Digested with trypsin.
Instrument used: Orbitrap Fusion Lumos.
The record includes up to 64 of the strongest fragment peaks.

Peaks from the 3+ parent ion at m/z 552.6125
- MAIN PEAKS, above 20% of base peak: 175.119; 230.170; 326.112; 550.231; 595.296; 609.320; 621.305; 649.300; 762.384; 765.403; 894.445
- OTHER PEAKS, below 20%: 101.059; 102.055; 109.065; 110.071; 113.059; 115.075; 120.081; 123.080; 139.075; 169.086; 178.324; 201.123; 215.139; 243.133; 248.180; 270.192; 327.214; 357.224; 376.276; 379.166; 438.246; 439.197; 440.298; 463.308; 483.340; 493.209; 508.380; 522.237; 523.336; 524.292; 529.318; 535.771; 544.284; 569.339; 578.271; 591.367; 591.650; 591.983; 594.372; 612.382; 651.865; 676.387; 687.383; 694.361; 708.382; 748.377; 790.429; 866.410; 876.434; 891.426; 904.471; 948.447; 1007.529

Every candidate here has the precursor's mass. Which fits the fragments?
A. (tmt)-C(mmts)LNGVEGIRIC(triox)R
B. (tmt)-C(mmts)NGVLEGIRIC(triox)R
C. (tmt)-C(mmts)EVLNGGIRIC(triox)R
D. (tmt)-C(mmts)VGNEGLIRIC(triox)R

B.

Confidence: probable, 90%
Labelled peaks: 102.06 [immonium E], 175.12 [y1], 215.14 [int. LE-CO], 230.17 [intact tag], 243.13 [int. LE], 270.19 [int. IR], 326.11 [y2], 327.21 [int. GIR], 379.17 [b1], 439.20 [y3], 440.30 [int. GIRI], 493.21 [b2], 522.24 [a3], 550.23 [b3], 578.27 [y4-NH3], 595.30 [y4], 609.32 [b9²⁺], 621.31 [a4], 649.30 [b4], 708.38 [y5], 748.38 [y6-NH3], 762.38 [b5], 765.40 [y6], 876.43 [y7-H2O], 891.43 [b6], 894.45 [y7], 948.45 [b7], 1007.53 [y8]